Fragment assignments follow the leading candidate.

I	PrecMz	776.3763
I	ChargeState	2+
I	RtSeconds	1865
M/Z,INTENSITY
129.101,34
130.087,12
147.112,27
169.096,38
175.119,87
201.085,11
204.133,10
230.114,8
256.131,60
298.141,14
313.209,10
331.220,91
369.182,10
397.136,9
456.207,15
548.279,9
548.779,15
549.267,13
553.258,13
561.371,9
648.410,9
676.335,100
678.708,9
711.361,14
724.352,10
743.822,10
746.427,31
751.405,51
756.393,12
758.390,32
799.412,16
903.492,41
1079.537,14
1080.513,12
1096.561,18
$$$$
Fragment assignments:
y1	175.119
y2	331.220
y7	799.412
y10	1096.561
y10²⁺	548.779
y13²⁺	676.335
b2	201.085
b3	298.141
b4	369.182
b5	456.207
b6	553.258
y2-H2O	313.209
y6-NH3	711.361
y10-NH3	1079.537
PA internal	169.096
PAS internal	256.131
Candidate: AEPASPAEAPQGDRR (confident)
Formula: C63H102N22O24
Theoretical neutral mass: 1550.7437 Da
Cleavages seen: 8 of 14
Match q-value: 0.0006
Source protein: Myb-binding protein 1A (Mybbp1a, O35821)
Neutral mass: 1550.738 Da
Order taken from the database: A1-E2, A7-E8, A9-D13

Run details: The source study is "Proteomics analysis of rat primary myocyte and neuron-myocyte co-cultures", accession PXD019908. Derived from Rattus norvegicus. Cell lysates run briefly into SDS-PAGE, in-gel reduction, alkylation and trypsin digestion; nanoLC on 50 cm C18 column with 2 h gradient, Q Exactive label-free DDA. Recorded for this sample: material: neonatal cardiomyocyte and sympathetic neuron co-culture cells; treatment: co-culture with sympathetic stellate neurons. Proteins were digested with trypsin. Source instrument: Q Exactive.